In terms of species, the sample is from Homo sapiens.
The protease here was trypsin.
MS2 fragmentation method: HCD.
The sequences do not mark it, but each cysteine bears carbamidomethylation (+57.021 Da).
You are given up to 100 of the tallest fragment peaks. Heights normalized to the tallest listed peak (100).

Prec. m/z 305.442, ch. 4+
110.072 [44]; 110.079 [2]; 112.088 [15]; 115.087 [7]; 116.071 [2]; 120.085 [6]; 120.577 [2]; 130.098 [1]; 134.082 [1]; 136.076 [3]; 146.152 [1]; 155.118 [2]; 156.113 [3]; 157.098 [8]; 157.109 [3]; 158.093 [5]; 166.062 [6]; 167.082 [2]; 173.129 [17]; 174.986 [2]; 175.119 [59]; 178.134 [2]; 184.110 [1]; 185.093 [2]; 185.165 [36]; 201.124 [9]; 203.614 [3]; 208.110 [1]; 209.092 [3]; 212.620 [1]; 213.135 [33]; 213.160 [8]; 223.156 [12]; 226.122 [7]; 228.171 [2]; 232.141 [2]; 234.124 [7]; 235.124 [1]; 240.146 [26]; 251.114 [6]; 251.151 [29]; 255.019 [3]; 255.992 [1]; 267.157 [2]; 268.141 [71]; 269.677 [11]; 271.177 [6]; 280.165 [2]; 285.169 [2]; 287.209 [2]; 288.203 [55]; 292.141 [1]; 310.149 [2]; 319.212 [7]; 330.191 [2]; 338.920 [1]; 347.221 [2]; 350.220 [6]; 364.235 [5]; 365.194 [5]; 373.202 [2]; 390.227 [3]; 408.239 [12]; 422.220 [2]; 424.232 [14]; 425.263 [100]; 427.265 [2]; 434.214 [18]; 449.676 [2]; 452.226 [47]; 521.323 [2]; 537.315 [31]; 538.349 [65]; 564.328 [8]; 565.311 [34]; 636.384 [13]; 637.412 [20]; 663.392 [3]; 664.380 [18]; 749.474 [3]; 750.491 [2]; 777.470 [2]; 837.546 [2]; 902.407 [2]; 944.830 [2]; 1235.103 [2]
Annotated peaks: {"425.26": "y3", "268.14": "b2-NH3", "538.35": "y4", "175.12": "y1", "288.20": "y2", "452.23": "b4-NH3", "110.07": "H immonium", "185.17": "internal LV-CO", "565.31": "b5-NH3", "213.14": "y3^2+", "251.15": "internal IH", "637.41": "y5", "664.38": "b6-NH3", "173.13": "internal SL-CO", "112.09": "R-NH3 immonium", "223.16": "internal IH-CO", "408.24": "y3-NH3", "269.68": "y4^2+", "201.12": "internal SL", "157.10": "internal PS-CO", "213.16": "internal LV", "564.33": "b5-H2O", "226.12": "b4-H2O^2+", "319.21": "y5^2+", "271.18": "y2-NH3", "350.22": "internal VIH", "364.24": "y9^3+", "158.09": "y1-NH3", "365.19": "b3-NH3", "157.11": "y1-H2O", "663.39": "b6-H2O", "777.47": "b7-NH3", "167.08": "internal PS-H2O", "185.09": "internal PS", "521.32": "y4-NH3", "285.17": "b2", "267.16": "b2-H2O", "134.08": "b2-H2O^2+"}
Candidates, best first: {"QRPSLVIHLR": "99%"}
PTMs: none | Intensity explained: 79% | Taxon: Homo sapiens